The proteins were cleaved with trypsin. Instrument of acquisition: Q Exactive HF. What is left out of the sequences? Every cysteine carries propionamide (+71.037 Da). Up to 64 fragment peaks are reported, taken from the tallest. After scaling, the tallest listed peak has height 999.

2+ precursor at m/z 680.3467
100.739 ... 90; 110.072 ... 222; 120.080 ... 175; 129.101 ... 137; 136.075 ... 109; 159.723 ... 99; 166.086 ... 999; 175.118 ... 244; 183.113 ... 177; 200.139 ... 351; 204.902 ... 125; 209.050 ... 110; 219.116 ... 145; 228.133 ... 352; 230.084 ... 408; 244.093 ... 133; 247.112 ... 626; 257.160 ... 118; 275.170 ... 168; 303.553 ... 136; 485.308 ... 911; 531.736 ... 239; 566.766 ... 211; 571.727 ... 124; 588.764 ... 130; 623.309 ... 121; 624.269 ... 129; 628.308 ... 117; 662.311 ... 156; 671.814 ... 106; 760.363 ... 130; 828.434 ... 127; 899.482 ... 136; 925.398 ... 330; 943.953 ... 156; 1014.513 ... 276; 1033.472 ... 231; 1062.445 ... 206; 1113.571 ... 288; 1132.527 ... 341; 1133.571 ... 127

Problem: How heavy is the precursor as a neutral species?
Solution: 1358.679 Da, from (m/z − 1.00728) × 2.

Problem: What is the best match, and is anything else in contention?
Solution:
1. VM[Oxidation]VDAN[Deamidated]EVPIQK | probable, 95%

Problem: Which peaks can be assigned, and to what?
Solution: 129.101 = y1-H2O; 183.113 = b2-CH4SO; 219.116 = a2; 247.112 = b2; 257.160 = y2-H2O; 275.170 = y2; 485.308 = y4; 828.434 = y7; 899.482 = y8; 1014.513 = y9; 1113.571 = y10